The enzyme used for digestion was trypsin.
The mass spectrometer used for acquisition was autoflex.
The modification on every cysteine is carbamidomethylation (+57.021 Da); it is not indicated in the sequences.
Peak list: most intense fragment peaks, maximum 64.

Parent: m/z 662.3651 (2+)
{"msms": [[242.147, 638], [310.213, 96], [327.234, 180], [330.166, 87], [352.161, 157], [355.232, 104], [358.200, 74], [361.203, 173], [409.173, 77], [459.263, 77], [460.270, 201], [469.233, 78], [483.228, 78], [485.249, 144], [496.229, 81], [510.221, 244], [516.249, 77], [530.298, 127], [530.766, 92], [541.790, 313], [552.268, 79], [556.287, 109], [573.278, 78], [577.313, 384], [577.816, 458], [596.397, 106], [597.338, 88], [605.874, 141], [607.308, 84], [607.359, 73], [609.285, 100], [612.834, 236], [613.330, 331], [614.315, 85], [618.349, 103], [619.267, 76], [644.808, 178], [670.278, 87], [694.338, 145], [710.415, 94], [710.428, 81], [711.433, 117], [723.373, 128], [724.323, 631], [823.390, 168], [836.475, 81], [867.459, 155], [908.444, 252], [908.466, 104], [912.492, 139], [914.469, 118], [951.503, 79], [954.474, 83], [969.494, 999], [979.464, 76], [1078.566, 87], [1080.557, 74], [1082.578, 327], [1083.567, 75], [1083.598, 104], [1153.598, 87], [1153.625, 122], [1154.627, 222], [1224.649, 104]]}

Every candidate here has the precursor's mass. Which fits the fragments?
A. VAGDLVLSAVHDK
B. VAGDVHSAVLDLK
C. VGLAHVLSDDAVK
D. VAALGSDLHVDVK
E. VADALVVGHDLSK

D (VAALGSDLHVDVK).

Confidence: 0.99
Assigned peaks: 242.147 (b3); 327.234 (a4); 352.161 (internal-HVD); 355.232 (b4); 361.203 (y3); 460.270 (y4); 485.249 (y9^2); 530.766 (b11-18^2); 541.790 (y10^2); 577.313 (y11^2); 577.816 (y11^2 M+1); 597.338 (y5); 612.834 (y12^2); 614.315 (b7); 710.415 (y6); 912.492 (y8); 951.503 (y9-18); 969.494 (y9); 1078.566 (b11); 1082.578 (y10); 1153.625 (y11); 1224.649 (y12)